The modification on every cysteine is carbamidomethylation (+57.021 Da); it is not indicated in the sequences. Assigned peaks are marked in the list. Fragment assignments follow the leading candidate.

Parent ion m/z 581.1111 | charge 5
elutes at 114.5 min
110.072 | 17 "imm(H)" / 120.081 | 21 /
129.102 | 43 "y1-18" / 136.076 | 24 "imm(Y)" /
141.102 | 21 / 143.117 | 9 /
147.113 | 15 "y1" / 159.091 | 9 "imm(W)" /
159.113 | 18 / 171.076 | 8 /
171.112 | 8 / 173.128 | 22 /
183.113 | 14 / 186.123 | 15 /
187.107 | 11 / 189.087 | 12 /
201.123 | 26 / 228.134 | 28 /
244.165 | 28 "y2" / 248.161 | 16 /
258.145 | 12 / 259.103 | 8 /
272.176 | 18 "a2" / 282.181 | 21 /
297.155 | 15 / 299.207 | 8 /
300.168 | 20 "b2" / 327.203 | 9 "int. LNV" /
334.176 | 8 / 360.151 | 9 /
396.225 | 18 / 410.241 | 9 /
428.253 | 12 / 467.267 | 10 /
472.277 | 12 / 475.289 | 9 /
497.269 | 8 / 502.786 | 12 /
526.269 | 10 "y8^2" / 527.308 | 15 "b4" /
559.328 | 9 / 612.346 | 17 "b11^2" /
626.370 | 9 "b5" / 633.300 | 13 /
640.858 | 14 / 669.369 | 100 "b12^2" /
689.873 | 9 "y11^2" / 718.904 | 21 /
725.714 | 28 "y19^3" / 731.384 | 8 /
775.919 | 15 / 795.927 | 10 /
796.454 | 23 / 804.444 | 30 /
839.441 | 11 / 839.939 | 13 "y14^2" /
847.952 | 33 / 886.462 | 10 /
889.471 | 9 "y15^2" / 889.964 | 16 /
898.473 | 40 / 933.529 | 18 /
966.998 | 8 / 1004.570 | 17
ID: LWLNVTPGKDVNADTILHYHQELPK
Chance of being right: 90%
Modified residues: none; Mass error: +0.2 ppm; Matched intensity: 36%; Bond coverage: 11 of 24; Measured neutral mass: 2900.519 Da; Order not shown by the fragments: L1-W2, L3-N4, P7-D10, A13-D14, T15-L17, H18-L23
Apparently also in the isolation window: ISVAGVTSGNVGYLAHAIHQVTK/4 at m/z 581.32, with 201.123 [b2], 248.161 [y2], 428.253 [b5], 475.289 [y4], 886.462 [b10], 933.529 [y8], 1004.570 [y9]

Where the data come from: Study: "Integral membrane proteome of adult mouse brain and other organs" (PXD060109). organism=Mus musculus. Conditions of this sample: genotype: wild type; material: kidney; extract: integral membrane fraction (carbonate-extracted); time: adult. The sample was digested using trypsin.